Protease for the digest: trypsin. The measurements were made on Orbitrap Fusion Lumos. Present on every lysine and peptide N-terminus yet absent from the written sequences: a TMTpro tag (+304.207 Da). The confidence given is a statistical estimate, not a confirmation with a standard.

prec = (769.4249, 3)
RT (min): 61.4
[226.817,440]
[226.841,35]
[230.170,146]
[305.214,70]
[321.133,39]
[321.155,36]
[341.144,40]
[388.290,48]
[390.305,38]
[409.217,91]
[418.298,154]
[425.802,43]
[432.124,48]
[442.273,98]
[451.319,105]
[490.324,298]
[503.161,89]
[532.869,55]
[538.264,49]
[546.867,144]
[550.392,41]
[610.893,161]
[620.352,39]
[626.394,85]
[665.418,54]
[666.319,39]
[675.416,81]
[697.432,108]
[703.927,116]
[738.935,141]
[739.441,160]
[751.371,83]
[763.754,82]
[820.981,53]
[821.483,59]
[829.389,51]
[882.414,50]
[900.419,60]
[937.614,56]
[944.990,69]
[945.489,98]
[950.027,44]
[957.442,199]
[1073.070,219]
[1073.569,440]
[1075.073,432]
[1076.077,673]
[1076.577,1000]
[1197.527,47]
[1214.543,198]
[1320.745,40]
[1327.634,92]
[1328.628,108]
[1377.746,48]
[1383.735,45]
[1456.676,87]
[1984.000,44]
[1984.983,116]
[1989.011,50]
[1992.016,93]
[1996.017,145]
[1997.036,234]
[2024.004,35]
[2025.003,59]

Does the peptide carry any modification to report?
No modification to report.

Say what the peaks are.
- y3, 409.217
- y4, 538.264
- y5, 666.319
- y6, 829.389
- y7, 900.419
- y8, 957.442
- y10, 1214.543
- y11, 1327.634
- y12, 1456.676
- y13++, 944.990
- b1, 418.298
- b2++, 425.802
- b3++, 490.324
- b4++, 546.867
- b5++, 610.893
- b6++, 675.416
- b7++, 703.927
- b8++, 739.441
- b9++, 820.981
- y2-NH3, 321.155
- y7-H2O, 882.414
- y10-NH3, 1197.527
- a1, 390.305
- p-NH3+++, 763.754
- whole tag, 305.214
- b9++ isotope, 821.483
- y13++ isotope, 945.489
- y11 isotope, 1328.628

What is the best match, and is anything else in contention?
LKEIQEGAYQEAYR
Assignment confidence: secure, 99%

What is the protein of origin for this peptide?
Flagellar assembly protein FliH (fliH, Q6MHY2), residues 82 to 95.

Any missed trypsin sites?
The number of missed sites is 1: after K2.

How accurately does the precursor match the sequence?
-1.5 ppm, based on a calculated m/z of 769.4261.